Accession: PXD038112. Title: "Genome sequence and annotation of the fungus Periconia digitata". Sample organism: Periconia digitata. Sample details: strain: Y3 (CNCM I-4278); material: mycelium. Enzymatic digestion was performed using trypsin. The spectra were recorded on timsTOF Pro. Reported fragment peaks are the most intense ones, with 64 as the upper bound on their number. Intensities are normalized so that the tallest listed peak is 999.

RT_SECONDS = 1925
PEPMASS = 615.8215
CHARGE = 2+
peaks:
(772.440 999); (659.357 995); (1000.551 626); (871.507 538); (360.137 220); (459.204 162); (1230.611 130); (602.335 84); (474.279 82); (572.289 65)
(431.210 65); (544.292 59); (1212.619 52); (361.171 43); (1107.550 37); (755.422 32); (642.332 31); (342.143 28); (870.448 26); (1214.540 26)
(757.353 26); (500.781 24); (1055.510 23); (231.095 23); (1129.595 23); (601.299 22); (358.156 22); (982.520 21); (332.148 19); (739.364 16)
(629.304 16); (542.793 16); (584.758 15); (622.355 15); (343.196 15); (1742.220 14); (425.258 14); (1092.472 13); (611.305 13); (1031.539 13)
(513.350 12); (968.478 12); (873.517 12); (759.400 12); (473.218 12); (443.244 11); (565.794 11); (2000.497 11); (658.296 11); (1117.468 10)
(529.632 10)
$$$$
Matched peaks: [(474.28, "y3"), (602.34, "y4"), (659.36, "y5"), (772.44, "y6"), (871.51, "y7"), (1000.55, "y8"), (500.78, "y8²⁺"), (1129.60, "y9"), (231.10, "b2"), (360.14, "b3"), (459.20, "b4"), (572.29, "b5"), (629.30, "b6"), (870.45, "b8"), (642.33, "y5-NH3"), (611.31, "b6-H2O"), (431.21, "a4"), (544.29, "a5"), (358.16, "int(EEV)")]
Call: TEEVLGQLWR [99%]
Formula: C55H87N15O17
Calculated monoisotopic mass: 1229.6404 Da
Intensity explained: 85%
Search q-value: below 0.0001
Protein match: Proline iminopeptidase (PDIGIT_LOCUS11913, A0A9W4XNU6)
Position in protein: 456-465
Order not fixed by the main ion series: W9-R10